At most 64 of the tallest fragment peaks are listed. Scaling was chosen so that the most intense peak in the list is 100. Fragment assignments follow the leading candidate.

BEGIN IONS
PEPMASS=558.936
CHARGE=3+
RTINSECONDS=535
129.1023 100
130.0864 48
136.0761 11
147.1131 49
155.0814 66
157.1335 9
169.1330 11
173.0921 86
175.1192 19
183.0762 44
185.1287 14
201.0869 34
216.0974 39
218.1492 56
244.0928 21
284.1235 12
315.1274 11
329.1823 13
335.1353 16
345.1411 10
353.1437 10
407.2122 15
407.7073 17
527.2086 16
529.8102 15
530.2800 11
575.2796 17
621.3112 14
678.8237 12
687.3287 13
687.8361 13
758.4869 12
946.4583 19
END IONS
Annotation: 129.1023 is y1-H2O+ | 130.0864 is y1-NH3+ | 147.1131 is y1+ | 157.1335 is internal AL-CO | 173.0921 is a2+ | 183.0762 is b2-H2O+ | 185.1287 is internal AL | 201.0869 is b2+ | 216.0974 is internal TN | 218.1492 is y2+ | 244.0928 is internal NE | 284.1235 is b3-H2O+ | 315.1274 is internal NEA | 329.1823 is y3-H2O+ | 345.1411 is internal TNE | 407.2122 is y7-H2O++ | 407.7073 is y7-NH3++ | 527.2086 is b5-H2O+ | 530.2800 is y9++ | 575.2796 is y5+ | 621.3112 is y11-H2O++ | 678.8237 is y12-NH3++ | 687.3287 is y12++ | 687.8361 is y12++ M+1 | 946.4583 is y8+
Candidate: EATNEALDQKNNEAK
Estimated probability: 99%
Modifications: none
Molecular formula: C67H111N21O29
Monoisotopic mass: 1673.7857 Da
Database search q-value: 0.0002
Protein: Elongation factor G 1 (fusA1, Q1D9P5)
Location: 286-300
Taxon: Myxococcus xanthus

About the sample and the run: Material from Myxococcus xanthus DK 1622 was analysed. The sample: strain: DK1622 derivative. The peptides result from digestion with trypsin. Instrument = Q Exactive.